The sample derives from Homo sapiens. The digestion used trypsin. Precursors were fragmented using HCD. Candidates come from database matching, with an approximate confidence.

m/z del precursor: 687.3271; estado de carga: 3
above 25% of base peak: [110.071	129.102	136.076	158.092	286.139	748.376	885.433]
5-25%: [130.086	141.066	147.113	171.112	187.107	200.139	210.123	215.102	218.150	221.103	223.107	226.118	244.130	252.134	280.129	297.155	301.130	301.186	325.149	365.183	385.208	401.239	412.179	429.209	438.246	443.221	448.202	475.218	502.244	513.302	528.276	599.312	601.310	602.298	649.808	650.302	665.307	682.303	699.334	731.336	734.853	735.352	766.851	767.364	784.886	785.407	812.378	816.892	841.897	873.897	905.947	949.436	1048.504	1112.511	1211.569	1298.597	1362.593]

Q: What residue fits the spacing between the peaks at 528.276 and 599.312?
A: Peak-to-peak difference 71.036; matches alanine (A), residue mass 71.037.

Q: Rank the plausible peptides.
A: NAKDVAVSYYHFYHM[Oxidation]AK
Match confidence: 0.99

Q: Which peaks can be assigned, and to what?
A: 110.071: H immonium; 129.102: y1-H2O; 130.086: y1-NH3; 136.076: Y immonium; 147.113: y1; 158.092: a2; 200.139: y2-H2O; 218.150: y2; 286.139: int. DVA; 297.155: b3-NH3; 301.186: y3-CH4SO; 365.183: y3; 385.208: int. DVAV; 412.179: b4-NH3; 429.209: b4; 438.246: y4-CH4SO; 443.221: y7-CH4SO++; 475.218: y7++; 502.244: y4; 528.276: b5; 599.312: b6; 601.310: y5-CH4SO; 665.307: y5; 699.334: y11-CH4SO++; 731.336: y11++; 734.853: y12-CH4SO++; 735.352: y12-CH4SO++ iso1; 748.376: y6-CH4SO; 766.851: y12++; 785.407: b8; 812.378: y6; 841.897: y14-CH4SO++; 873.897: y14++; 885.433: y7-CH4SO; 949.436: y7; 1048.504: y8-CH4SO; 1112.511: y8; 1211.569: y9-CH4SO; 1298.597: y10-CH4SO; 1362.593: y10

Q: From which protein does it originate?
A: Sulfotransferase 1A1 (SULT1A1, P50225), residues 131 to 147 (not unique: other genes encoding it, 1).

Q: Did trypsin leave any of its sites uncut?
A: 1 missed, following K3.